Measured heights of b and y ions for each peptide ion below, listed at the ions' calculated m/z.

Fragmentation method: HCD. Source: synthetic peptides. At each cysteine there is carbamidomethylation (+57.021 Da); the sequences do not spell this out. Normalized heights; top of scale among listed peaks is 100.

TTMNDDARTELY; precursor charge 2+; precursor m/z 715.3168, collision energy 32
182.081 38 y1
203.103 56 b2
295.165 19 y2
334.143 2 b3
448.186 2 b4
453.193 3 b8^2
503.717 1 b9^2
525.255 1 y4
563.213 1 b5
568.238 2 b10^2
681.357 14 y5
752.394 88 y6
867.421 46 y7
905.378 12 b8
982.448 44 y8
1006.426 4 b9
1096.491 100 y9
1135.468 31 b10
1227.531 74 y10
1248.552 5 b11
1328.579 5 y11

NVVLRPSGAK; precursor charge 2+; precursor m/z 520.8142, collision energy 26
147.113 19 y1
214.119 43 b2
313.187 12 b3
414.259 33 y8^2
459.256 9 y5
463.793 8 y9^2
582.372 9 b5
728.441 42 y7
827.510 100 y8
894.516 29 b9

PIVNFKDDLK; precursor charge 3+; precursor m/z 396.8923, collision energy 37
147.113 100 y1
211.144 69 b2
260.197 86 y2
310.213 17 b3
375.224 16 y3
383.211 2 y6^2
407.727 2 b7^2
424.255 16 b4
440.232 4 y7^2
465.240 2 b8^2
489.766 2 y8^2
490.251 34 y4
571.324 6 b5
618.346 23 y5
765.414 18 y6
814.446 2 b7
879.457 17 y7
978.525 5 y8